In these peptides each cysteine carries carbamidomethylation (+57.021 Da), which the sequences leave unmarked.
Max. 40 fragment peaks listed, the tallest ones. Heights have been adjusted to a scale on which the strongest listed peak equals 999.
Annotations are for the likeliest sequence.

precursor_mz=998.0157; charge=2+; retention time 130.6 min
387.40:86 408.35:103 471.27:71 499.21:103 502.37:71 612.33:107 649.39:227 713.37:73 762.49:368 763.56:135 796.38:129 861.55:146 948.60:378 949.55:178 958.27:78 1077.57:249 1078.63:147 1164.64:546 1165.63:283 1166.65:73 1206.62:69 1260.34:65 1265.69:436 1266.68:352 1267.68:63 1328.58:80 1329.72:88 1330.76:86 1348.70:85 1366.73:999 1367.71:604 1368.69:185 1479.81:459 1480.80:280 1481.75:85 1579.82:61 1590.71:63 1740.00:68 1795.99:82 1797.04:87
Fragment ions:
387.40: y3
502.37: y4
649.39: y5
762.49: y6
861.55: y7
948.60: y8
1077.57: y9
1164.64: y10
1265.69: y11
1366.73: y12
1479.81: y13
1795.99: y16
1348.70: y12-H2O
499.21: b5-NH3
612.33: b6-NH3
713.37: b7-NH3
1328.58: b13-H2O
1329.72: b13-NH3
1590.71: b15-H2O
763.56: y6 isotope
949.55: y8 isotope
1078.63: y9 isotope
1165.63: y10 isotope
1266.68: y11 isotope
1330.76: b13-NH3 isotope
1367.71: y12 isotope
1480.80: y13 isotope
1797.04: y16 isotope
Potential peptides:
1. QAGCVITTSESVIFDLVR (99%)
PTMs: only the fixed ones | Theoretical neutral mass: 1994.0143 Da | Intensity explained: 87% | Bond coverage: 12 of 17 | Organism: Drosophila melanogaster | Measured neutral mass: 1994.017 Da | Order not fixed by the main ion series: Q1-A2, G3-V5, L16-R18

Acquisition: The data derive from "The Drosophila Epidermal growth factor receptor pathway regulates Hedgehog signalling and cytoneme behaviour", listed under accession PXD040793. Organism of origin: Drosophila melanogaster. Conditions of this sample: material: whole larvae; genotype: act-Gal4, Gal80ts > UAS-Ihog-RFP; treatment: RFP-Trap pull-down of Ihog-RFP; time: 18 h transgene expression; extract: RFP-Trap immunoprecipitate. The peptides come from proteins digested with trypsin. The instrument in this experiment was LTQ Orbitrap Velos; ions were fragmented by CID. Fragment m/z values are accurate only to about 0.5.